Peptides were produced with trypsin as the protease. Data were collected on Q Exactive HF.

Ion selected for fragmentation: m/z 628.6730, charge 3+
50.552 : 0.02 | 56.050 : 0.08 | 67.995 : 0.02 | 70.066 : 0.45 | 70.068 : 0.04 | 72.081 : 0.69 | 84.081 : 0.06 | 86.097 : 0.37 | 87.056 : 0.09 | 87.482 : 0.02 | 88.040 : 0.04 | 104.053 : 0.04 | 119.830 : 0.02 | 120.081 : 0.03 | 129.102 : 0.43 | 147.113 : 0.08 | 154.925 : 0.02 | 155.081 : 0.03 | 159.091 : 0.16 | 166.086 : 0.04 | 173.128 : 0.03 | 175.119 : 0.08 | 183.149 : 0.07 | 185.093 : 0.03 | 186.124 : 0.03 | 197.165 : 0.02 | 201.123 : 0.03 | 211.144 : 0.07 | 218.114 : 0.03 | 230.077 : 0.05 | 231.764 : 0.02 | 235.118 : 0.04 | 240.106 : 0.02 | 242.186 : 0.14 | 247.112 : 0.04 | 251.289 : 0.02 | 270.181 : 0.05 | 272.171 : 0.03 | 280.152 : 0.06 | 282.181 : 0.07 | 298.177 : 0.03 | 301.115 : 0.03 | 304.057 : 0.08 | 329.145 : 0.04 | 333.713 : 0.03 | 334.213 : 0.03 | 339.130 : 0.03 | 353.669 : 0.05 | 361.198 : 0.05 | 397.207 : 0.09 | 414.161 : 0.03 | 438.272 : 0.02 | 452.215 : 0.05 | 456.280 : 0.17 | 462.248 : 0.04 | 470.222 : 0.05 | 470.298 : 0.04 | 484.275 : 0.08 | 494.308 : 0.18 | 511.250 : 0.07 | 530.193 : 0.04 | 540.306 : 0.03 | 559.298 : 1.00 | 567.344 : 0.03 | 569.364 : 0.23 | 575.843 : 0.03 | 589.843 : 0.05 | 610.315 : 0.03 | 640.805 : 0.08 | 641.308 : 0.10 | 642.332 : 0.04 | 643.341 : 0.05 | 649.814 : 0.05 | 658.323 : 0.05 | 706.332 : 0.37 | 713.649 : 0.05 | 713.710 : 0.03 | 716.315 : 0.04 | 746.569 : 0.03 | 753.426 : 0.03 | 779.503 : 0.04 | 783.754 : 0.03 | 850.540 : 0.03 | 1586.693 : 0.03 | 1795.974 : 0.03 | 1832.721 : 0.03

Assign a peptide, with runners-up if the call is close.
IKLDVPLADNVM(ox)PTWR
Estimated confidence: near certain
Could also be: nothing close

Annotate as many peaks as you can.
70.066 → imm(P)
72.081 → imm(V)
84.081 → imm(K-NH3)
86.097 → imm(L/I)
87.056 → imm(N)
88.040 → imm(D)
104.053 → imm(M)
159.091 → imm(W)
175.119 → y1
183.149 → internal PL-CO
211.144 → internal PL
230.077 → internal DN
242.186 → b2
247.112 → internal VM(ox)
280.152 → y4^2
282.181 → internal PLA
301.115 → internal ADN
329.145 → internal DNV
333.713 → b6^2
353.669 → y5^2
361.198 → y2
397.207 → internal PLAD
456.280 → internal KLDV
462.248 → y3
470.298 → b4
511.250 → internal PLADN
540.306 → b10^2
559.298 → y4
569.364 → b5
589.843 → b11^2
610.315 → internal PLADNV
642.332 → y5-CH4SO
649.814 → y11-NH3^2
658.323 → y11^2
706.332 → y5
779.503 → b7
850.540 → b8

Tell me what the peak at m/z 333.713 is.
m/z: 333.713 | Ion: b6^2 | Description: the first 6 residues (IKLDVP), charge 2+

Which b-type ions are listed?
b2, b4, b5, b6, b7, b8, b10 and b11.

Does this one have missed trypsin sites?
No cut occurred after K2, so the count is 1.